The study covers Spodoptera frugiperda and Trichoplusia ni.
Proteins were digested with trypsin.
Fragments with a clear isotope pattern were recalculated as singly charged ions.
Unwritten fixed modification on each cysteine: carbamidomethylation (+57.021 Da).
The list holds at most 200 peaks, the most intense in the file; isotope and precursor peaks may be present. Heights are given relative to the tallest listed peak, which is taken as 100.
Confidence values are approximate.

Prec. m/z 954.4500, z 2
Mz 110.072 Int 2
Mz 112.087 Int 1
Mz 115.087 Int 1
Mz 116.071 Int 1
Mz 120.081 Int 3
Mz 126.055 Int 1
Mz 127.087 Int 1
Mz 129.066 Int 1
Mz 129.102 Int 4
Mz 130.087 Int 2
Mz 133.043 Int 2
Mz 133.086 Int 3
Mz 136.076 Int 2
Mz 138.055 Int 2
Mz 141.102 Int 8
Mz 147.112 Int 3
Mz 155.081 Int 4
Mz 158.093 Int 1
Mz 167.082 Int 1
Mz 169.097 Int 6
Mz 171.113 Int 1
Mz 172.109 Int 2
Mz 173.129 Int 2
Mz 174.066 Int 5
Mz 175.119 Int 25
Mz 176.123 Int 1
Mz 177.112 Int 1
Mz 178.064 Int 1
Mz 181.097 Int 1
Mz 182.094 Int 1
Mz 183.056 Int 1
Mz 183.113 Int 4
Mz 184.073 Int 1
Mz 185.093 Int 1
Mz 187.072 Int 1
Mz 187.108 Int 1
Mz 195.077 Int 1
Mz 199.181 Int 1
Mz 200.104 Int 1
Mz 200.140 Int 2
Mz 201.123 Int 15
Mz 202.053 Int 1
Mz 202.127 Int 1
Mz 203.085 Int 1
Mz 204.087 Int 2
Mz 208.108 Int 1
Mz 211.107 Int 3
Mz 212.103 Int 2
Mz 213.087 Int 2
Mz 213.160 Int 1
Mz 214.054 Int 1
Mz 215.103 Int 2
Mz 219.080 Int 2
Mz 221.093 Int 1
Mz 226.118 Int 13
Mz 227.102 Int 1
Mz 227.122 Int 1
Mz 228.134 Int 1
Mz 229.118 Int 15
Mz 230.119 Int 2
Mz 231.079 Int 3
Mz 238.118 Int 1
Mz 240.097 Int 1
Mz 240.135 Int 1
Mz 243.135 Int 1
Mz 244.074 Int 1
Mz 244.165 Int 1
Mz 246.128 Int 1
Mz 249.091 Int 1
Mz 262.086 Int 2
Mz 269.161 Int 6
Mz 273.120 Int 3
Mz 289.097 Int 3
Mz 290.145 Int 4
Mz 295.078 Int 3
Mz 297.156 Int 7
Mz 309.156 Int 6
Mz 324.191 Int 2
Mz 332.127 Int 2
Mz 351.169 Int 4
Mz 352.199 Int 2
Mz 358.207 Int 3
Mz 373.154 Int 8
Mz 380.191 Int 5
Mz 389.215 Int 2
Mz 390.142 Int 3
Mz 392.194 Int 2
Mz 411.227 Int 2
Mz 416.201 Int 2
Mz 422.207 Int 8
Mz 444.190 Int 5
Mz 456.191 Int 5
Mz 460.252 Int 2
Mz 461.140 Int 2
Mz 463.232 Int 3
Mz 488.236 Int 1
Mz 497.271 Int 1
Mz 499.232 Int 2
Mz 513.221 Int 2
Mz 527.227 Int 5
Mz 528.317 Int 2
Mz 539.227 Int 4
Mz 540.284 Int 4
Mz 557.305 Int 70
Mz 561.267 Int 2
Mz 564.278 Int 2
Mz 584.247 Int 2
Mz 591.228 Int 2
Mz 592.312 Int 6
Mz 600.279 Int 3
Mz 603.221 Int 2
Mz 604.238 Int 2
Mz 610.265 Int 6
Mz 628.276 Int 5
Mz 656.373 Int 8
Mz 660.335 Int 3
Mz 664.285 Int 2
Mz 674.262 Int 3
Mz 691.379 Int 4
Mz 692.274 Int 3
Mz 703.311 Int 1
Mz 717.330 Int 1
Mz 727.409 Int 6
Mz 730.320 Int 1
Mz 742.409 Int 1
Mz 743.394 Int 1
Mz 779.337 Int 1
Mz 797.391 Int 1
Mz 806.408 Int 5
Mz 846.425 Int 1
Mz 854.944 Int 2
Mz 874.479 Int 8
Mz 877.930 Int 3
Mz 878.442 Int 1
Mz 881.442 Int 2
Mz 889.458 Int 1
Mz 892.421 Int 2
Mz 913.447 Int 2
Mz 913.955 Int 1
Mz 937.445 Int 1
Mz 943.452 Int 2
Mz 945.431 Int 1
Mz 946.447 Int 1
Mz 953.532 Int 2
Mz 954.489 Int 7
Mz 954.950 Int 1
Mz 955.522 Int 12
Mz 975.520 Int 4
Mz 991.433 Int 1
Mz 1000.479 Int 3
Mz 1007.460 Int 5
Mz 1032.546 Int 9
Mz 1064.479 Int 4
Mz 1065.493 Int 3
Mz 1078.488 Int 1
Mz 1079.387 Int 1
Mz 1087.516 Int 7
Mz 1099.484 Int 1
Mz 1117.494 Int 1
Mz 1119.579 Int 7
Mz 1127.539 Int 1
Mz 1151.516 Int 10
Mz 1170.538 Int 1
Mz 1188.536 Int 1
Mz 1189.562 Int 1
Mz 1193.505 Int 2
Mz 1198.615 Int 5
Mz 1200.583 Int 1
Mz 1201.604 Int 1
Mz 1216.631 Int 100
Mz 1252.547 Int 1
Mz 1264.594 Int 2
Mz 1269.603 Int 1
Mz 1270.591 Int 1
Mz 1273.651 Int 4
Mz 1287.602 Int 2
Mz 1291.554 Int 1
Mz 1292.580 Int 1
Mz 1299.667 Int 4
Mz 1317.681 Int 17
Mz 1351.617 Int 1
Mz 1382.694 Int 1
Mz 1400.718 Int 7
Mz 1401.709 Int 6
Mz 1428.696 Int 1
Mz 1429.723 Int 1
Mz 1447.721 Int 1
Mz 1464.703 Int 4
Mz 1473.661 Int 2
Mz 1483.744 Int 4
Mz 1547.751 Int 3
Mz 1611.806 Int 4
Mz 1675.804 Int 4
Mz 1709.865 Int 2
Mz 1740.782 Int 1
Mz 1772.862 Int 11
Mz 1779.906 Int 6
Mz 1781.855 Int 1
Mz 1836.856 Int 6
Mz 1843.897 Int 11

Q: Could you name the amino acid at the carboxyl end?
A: It is arginine (R).

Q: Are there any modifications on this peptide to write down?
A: Yes. The peptide carries the following: oxidation on M5 and oxidation on M6.

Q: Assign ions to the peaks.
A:
m/z 112.087: imm. R-17
m/z 120.081: imm. F
m/z 127.087: PG-28 internal
m/z 129.066: GA internal
m/z 141.102: a(2)
m/z 155.081: PG internal
m/z 158.093: y(1)-17
m/z 167.082: PS-18 internal
m/z 169.097: b(2)
m/z 171.113: AV internal
m/z 175.119: y(1)
m/z 176.123: y(1) iso1
m/z 185.093: PS internal
m/z 187.108: VD-28 internal
m/z 208.108: b(3)-18
m/z 215.103: VD internal
m/z 219.080: AM(ox) internal
m/z 226.118: b(3)
m/z 227.122: b(3) iso1
m/z 231.079: M(ox)T-18 internal
m/z 249.091: M(ox)T internal
m/z 269.161: a(4)
m/z 273.120: y(2)-17
m/z 290.145: y(2)
m/z 295.078: M(ox)M(ox) internal
m/z 297.156: b(4)
m/z 373.154: PGAM(ox) internal
m/z 380.191: b(5)-64
m/z 389.215: y(3)
m/z 444.190: b(5)
m/z 460.252: y(4)
m/z 527.227: b(6)-64
m/z 557.305: y(5)
m/z 561.267: PSGTFA internal
m/z 591.228: b(6)
m/z 628.276: b(7)-64
m/z 656.373: y(6)
m/z 674.262: b(7)-18
m/z 692.274: b(7)
m/z 727.409: y(7)
m/z 874.479: y(8)
m/z 975.520: y(9)
m/z 1032.546: y(10)
m/z 1117.494: b(12)-64
m/z 1119.579: y(11)
m/z 1188.536: b(13)-64
m/z 1198.615: y(12)-18
m/z 1216.631: y(12)
m/z 1287.602: b(14)-64
m/z 1299.667: y(13)-18
m/z 1317.681: y(13)
m/z 1400.718: y(14)-64
m/z 1464.703: y(14)
m/z 1547.751: y(15)-64
m/z 1675.804: y(17)-64
m/z 1772.862: y(18)-64
m/z 1836.856: y(18)

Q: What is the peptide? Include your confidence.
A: APGAM(ox)M(ox)TPSGTFAVPAVDR [0.99]

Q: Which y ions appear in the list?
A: y1, y2, y3, y4, y5, y6, y7, y8, y9, y10, y11, y12, y13, y14 and y18.

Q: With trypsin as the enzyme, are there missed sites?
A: None.

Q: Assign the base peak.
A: Peak at m/z 1216.631, assigned y(12): the last 12 residues (PSGTFAVPAVDR), charge 1+.